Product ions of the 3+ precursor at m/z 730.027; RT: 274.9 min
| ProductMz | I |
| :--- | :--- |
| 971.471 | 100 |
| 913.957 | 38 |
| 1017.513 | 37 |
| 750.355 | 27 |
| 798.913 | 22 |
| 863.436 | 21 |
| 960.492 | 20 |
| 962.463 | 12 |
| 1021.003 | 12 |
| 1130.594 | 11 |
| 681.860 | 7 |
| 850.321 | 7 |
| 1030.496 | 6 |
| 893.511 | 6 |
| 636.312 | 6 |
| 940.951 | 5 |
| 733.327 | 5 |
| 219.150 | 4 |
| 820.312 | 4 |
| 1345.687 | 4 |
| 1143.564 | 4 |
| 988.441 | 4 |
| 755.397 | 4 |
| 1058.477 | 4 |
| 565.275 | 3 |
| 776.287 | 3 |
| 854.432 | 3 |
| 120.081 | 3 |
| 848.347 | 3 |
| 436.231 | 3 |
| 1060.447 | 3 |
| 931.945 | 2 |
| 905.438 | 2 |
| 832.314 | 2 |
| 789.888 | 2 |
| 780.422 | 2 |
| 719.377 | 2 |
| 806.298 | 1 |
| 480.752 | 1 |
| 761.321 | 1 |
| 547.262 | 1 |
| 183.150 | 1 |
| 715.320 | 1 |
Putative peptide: no confident match
Neutral mass: 2187.059 Da

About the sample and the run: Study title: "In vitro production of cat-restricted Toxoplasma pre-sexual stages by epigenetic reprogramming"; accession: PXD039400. The study's record names Homo sapiens and Toxoplasma gondii RH. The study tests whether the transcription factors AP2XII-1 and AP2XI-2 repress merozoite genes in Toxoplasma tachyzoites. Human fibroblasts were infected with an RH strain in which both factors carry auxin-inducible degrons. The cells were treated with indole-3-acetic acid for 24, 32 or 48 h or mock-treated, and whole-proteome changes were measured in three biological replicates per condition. Peptides were generated by digestion with trypsin. Instrument: Q Exactive HF.